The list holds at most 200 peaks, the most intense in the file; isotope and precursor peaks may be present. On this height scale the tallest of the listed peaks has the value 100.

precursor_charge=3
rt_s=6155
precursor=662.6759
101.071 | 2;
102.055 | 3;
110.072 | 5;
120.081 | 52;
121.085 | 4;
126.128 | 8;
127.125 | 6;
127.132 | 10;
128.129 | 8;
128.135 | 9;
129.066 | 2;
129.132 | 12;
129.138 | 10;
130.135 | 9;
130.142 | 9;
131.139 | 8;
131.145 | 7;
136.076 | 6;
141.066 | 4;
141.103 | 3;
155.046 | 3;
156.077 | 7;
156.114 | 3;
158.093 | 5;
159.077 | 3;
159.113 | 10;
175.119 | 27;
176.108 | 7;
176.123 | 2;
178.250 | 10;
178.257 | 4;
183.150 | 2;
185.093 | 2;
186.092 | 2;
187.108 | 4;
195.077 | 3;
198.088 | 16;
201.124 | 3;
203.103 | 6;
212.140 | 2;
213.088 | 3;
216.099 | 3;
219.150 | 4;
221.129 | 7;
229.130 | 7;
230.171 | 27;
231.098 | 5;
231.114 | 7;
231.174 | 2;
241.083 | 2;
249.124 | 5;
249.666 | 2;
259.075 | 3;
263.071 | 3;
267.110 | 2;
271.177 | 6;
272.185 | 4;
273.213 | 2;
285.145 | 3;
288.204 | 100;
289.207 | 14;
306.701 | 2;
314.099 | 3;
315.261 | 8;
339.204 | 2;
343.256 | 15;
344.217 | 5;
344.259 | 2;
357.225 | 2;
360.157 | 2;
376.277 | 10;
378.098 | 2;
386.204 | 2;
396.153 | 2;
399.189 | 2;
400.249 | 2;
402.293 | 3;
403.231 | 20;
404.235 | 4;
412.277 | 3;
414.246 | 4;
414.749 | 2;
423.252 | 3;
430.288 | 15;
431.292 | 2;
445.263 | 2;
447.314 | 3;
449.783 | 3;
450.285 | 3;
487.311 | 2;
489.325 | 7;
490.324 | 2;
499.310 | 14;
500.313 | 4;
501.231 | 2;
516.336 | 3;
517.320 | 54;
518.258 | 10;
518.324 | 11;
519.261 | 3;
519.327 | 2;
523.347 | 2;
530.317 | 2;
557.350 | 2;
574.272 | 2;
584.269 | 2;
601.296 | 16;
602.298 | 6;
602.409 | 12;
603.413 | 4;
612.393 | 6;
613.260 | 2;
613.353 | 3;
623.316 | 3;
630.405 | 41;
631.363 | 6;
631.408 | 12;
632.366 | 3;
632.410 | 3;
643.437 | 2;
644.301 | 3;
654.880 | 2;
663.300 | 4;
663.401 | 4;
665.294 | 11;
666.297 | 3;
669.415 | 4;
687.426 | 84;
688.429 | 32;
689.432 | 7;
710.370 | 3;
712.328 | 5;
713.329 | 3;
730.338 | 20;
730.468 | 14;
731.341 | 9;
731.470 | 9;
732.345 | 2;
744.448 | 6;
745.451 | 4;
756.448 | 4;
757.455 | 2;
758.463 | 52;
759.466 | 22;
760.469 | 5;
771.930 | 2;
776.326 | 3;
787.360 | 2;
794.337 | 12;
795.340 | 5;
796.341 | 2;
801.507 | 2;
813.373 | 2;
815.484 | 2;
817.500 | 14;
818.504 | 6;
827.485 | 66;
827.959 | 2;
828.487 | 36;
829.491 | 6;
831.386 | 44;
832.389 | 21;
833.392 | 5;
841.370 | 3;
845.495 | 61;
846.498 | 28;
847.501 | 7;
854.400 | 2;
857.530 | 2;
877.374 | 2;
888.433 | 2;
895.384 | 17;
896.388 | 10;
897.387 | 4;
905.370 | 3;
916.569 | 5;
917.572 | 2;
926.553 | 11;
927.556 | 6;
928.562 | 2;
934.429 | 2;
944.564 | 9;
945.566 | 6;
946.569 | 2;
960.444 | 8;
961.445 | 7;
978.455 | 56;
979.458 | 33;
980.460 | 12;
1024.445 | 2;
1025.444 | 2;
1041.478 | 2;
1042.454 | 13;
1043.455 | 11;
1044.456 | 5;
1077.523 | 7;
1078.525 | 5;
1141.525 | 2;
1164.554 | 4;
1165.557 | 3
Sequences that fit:
#1 (tmt)-LSSLGASVFTEM(ox)DDLR (0.99)
Mods: a TMT 6/10/11-plex tag on the N-terminus and oxidation on M12
Theoretical neutral mass: 1984.9978 Da
Mass error: +4.0 ppm
Matched intensity: 86%
Bond coverage: 15 of 15
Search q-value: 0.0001
Organism: Desulfitobacterium hafniense
Residues the ladder does not order: none
Matched peaks: int(GA-28) at 101.071, E immonium at 102.055, F immonium at 120.081, F immonium isotope at 121.085, tag reporter at 126.128, tag reporter at 127.125, tag reporter at 127.132, tag reporter at 128.129, tag reporter at 128.135, int(GA) at 129.066, tag reporter at 129.132, tag reporter at 129.138, tag reporter at 130.135, tag reporter at 130.142, tag reporter at 131.139, tag reporter at 131.145, int(AS-18) at 141.066, y1-17 at 158.093, int(AS) at 159.077, int(SV-28) at 159.113, y1 at 175.119, y1 isotope at 176.123, int(SV) at 187.108, int(GAS-18) at 198.088, int(SL) at 201.124, int(TE-28) at 203.103, int(TE-18) at 213.088, int(GAS) at 216.099, int(FT-28) at 221.129, tag ion at 230.171, int(TE) at 231.098, int(FT-18) at 231.114, tag ion isotope at 231.174, int(FT) at 249.124, int(M(ox)D) at 263.071, y2-17 at 271.177, y2 at 288.204, y2 isotope at 289.207, a1 at 315.261, b1 at 343.256, b1 isotope at 344.259, int(M(ox)DD) at 378.098, y3-17 at 386.204, a2 at 402.293, y3 at 403.231, y3 isotope at 404.235, b2-18 at 412.277, b2 at 430.288, b2 isotope at 431.292, a3 at 489.325, a3 isotope at 490.324, b3-18 at 499.310, b3-18 isotope at 500.313, y4-17 at 501.231, b3 at 517.320, y4 at 518.258, b3 isotope at 518.324, y4 isotope at 519.261, b3 2nd isotope at 519.327, y5-64 at 601.296, y5-64 isotope at 602.298, a4 at 602.409, a4 isotope at 603.413, b4-18 at 612.393, b4 at 630.405, b4 isotope at 631.408, b4 2nd isotope at 632.410, y5 at 665.294, y5 isotope at 666.297, b5-18 at 669.415, b5 at 687.426, b5 isotope at 688.429, b5 2nd isotope at 689.432, y6-64 at 730.338, a6 at 730.468, y6-64 isotope at 731.341, a6 isotope at 731.470, y6-64 2nd isotope at 732.345, b6 at 758.463, b6 isotope at 759.466, b6 2nd isotope at 760.469, y6-18 at 776.326, y6 at 794.337, y6 isotope at 795.340, y6 2nd isotope at 796.341, y15-18^2+ at 813.373, a7 at 817.500, a7 isotope at 818.504, b7-18 at 827.485, b7-18 isotope at 828.487, b7-18 2nd isotope at 829.491, y7-64 at 831.386, y7-64 isotope at 832.389, y7-64 2nd isotope at 833.392, b7 at 845.495, b7 isotope at 846.498, b7 2nd isotope at 847.501, y7-18 at 877.374, y7 at 895.384, y7 isotope at 896.388, y7 2nd isotope at 897.387, a8 at 916.569, a8 isotope at 917.572, b8-18 at 926.553, b8-18 isotope at 927.556, b8-18 2nd isotope at 928.562, b8 at 944.564, b8 isotope at 945.566, b8 2nd isotope at 946.569, y8-64 at 978.455, y8-64 isotope at 979.458, y8-64 2nd isotope at 980.460, y8-18 at 1024.445, y8-18 isotope at 1025.444, y8 at 1042.454, y8 isotope at 1043.455, y8 2nd isotope at 1044.456, y9-64 at 1077.523, y9-64 isotope at 1078.525, y9 at 1141.525, y10-64 at 1164.554, y10-64 isotope at 1165.557

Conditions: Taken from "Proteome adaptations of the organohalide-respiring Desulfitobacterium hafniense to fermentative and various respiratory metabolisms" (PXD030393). Species sampled: Desulfitobacterium hafniense DCB-2. Experimental condition: strain: DCB-2; material: cells; extract: OFF-Gel peptide fraction; fraction: 01. Digest: trypsin. Acquisition: HCD on Orbitrap Fusion Lumos.